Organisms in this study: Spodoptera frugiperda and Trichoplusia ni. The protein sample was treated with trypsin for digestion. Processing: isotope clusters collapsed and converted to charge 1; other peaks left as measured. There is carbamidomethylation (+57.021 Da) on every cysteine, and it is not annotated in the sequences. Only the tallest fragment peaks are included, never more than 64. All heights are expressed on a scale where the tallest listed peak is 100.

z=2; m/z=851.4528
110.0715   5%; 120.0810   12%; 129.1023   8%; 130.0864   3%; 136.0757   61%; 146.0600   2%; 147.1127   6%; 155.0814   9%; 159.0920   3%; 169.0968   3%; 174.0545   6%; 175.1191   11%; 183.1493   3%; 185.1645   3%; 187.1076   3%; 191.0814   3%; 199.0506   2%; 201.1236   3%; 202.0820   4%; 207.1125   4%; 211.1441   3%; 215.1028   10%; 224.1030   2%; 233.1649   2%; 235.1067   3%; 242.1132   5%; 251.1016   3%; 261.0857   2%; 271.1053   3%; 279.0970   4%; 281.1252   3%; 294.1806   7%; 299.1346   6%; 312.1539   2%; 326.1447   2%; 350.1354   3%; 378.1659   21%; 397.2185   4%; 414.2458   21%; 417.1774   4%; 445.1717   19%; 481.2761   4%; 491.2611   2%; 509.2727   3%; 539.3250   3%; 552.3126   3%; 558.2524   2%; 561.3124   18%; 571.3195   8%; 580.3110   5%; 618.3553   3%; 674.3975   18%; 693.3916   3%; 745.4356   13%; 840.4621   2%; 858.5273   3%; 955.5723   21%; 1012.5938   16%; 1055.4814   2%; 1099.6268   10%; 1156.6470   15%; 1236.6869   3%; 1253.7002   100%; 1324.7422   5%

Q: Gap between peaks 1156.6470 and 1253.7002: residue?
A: The interval measures 97.0532 and matches proline (P), residue mass 97.0528.

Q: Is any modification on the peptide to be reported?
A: No, none to report.

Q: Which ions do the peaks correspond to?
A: 175.1191: y(1), 414.2458: y(4), 561.3124: y(5), 674.3975: y(6), 745.4356: y(7), 858.5273: y(8), 955.5723: y(9), 1012.5938: y(10), 1099.6268: y(11), 1156.6470: y(12), 1253.7002: y(13), 1324.7422: y(14), 215.1028: b(2), 378.1659: b(3), 397.2185: y(4)-NH3, 187.1076: a(2), 155.0814: internal-PG, 169.0968: internal-AP, 183.1493: internal-PL-CO, 202.0820: internal-GSG, 207.1125: internal-YA-CO, 211.1441: internal-PL, 224.1030: internal-PGS-H2O, 235.1067: internal-YA, 242.1132: internal-PGS, 251.1016: internal-DY-CO, 279.0970: internal-DY, 299.1346: internal-PGSG, 350.1354: internal-DYA, 509.2727: internal-PGSGPL, 120.0810: immonium F, 136.0757: immonium Y

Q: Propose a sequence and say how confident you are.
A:
* VDYAPGSGPLALFPAAR 0.99

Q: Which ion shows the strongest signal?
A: m/z 1253.7002: y(13), the last 13 residues (PGSGPLALFPAAR), charge 1+.

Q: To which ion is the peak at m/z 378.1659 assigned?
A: The peak at m/z 378.1659 is the ion b(3), which here means the first 3 residues (VDY), charge 1+.

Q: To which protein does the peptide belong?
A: Calsyntenin-1 (LOC118280741, A0A9R0DXX7, Spodoptera frugiperda), residues 248 to 264; number of other genes with the same peptide: 1.

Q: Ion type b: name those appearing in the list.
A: b2 and b3.